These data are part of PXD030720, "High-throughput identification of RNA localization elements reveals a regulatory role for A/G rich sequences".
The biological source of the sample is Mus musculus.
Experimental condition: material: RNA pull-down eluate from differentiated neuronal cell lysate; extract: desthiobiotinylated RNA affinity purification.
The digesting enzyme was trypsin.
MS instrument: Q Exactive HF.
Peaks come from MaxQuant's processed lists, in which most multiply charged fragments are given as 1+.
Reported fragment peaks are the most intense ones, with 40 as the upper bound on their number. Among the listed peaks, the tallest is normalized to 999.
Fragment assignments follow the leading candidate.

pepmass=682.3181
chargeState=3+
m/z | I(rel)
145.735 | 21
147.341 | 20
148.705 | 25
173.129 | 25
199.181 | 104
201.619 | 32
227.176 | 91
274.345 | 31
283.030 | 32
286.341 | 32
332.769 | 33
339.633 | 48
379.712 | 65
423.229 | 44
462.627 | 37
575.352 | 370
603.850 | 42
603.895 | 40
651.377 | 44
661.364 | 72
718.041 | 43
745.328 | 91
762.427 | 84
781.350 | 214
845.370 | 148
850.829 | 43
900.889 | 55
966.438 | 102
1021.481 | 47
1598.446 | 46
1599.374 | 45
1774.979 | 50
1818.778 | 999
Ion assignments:
745.328  y13++
845.370  y15++
1818.778  y16
966.438  y17++
227.176  b2
900.889  y16-H2O++
199.181  a2
Likeliest peptide: LLEEAEERPEEGGEQSSR, about even